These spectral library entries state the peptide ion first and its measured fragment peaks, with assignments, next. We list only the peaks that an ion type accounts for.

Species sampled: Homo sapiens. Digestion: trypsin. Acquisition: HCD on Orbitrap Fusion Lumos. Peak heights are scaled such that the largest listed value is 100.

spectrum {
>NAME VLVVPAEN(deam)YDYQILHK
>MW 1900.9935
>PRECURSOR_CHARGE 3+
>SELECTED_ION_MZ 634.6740
m/z | Intensity | ion
--- | --- | ---
169.098 | 25 | internal PA
169.134 | 6 | internal VP-CO
171.150 | 15 | internal VV-CO
185.166 | 77 | a2
197.130 | 11 | internal VP
199.145 | 6 | internal VV
213.161 | 100 | b2
251.152 | 7 | internal LH
266.163 | 9 | y2-H2O
268.168 | 6 | internal VPA
284.173 | 24 | y2
298.142 | 25 | internal PAE
312.230 | 46 | b3
397.258 | 15 | y3
413.170 | 29 | internal PAEN(deam)
510.343 | 10 | y4
576.234 | 8 | internal PAEN(deam)Y
597.797 | 5 | y9^2
638.403 | 6 | y5
653.314 | 7 | y10-H2O^2
662.319 | 8 | y10^2
691.261 | 10 | internal PAEN(deam)YD
697.838 | 6 | y11^2
737.360 | 9 | y12-H2O^2
746.365 | 66 | y12^2
795.899 | 9 | y13^2
796.400 | 10 | y13^2 13C
801.465 | 18 | y6
916.494 | 22 | y7
1079.557 | 31 | y8
1176.570 | 4 | y9-H2O
1177.552 | 6 | y9-NH3
1194.583 | 39 | y9
1305.619 | 8 | y10-H2O
1323.629 | 23 | y10
1394.665 | 20 | y11
1491.722 | 12 | y12
}
How sure: firm

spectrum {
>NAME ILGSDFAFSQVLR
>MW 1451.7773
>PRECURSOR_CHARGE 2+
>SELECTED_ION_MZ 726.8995
m/z | Intensity | ion
--- | --- | ---
143.118 | 4 | internal LG-CO
171.114 | 6 | internal LG
175.120 | 15 | y1
199.181 | 47 | a2
227.177 | 16 | b2
228.136 | 5 | internal QV
235.109 | 3 | internal FS
284.199 | 5 | b3
288.205 | 7 | y2
373.175 | 5 | internal LGSD
387.275 | 4 | y3
486.256 | 3 | b5
515.333 | 4 | y4
585.310 | 4 | y10^2
602.366 | 20 | y5
749.435 | 33 | y6
820.473 | 34 | y7
967.539 | 29 | y8
1082.571 | 18 | y9
1169.601 | 14 | y10
1208.616 | 6 | y11-H2O
1226.625 | 100 | y11
1339.710 | 11 | y12
}
How sure: firm

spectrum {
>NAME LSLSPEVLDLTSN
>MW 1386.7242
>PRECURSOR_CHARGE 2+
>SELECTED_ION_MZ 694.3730
m/z | Intensity | ion
--- | --- | ---
133.061 | 89 | y1
171.077 | 11 | internal TS-H2O
173.129 | 21 | a2
183.114 | 9 | b2-H2O
189.088 | 19 | internal TS
201.124 | 51 | b2
202.083 | 13 | y2-H2O
203.067 | 53 | y2-NH3
220.094 | 100 | y2
227.104 | 40 | internal PE
229.120 | 22 | internal EV
270.146 | 10 | internal SLS-H2O
288.157 | 14 | internal SLS
296.198 | 33 | b3-H2O
303.132 | 12 | y3-H2O
312.158 | 16 | internal DLT-H2O
314.137 | 16 | internal SPE
321.142 | 30 | y3
326.173 | 56 | internal PEV
328.189 | 8 | internal VLD
330.168 | 14 | internal DLT
342.206 | 9 | internal EVL
383.230 | 15 | b4-H2O
401.241 | 22 | b4
413.205 | 17 | internal SPEV
434.229 | 8 | y4
439.257 | 25 | internal PEVL
443.252 | 15 | internal LDLT
554.284 | 56 | internal PEVLD
627.332 | 11 | b6
662.338 | 11 | y6
708.395 | 22 | b7-H2O
726.403 | 19 | b7
954.512 | 18 | b9
987.498 | 9 | y9
}
How sure: firm

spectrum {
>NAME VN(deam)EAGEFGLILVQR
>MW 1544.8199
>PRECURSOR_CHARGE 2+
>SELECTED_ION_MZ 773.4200
m/z | Intensity | ion
--- | --- | ---
175.119 | 56 | y1
187.108 | 14 | a2
215.103 | 20 | b2
217.083 | 15 | internal N(deam)E-CO
228.135 | 15 | internal VQ
245.077 | 29 | internal N(deam)E
258.109 | 17 | internal EAG
303.179 | 15 | y2
316.115 | 24 | internal N(deam)EA
316.153 | 16 | a3
344.147 | 19 | b3
402.247 | 24 | y3
472.206 | 19 | b5
515.332 | 31 | y4
628.416 | 35 | y5
741.499 | 14 | y6
798.523 | 85 | y7
945.591 | 100 | y8
1074.629 | 30 | y9
1131.652 | 89 | y10
1202.685 | 100 | y11
1446.768 | 18 | y13
}
How sure: firm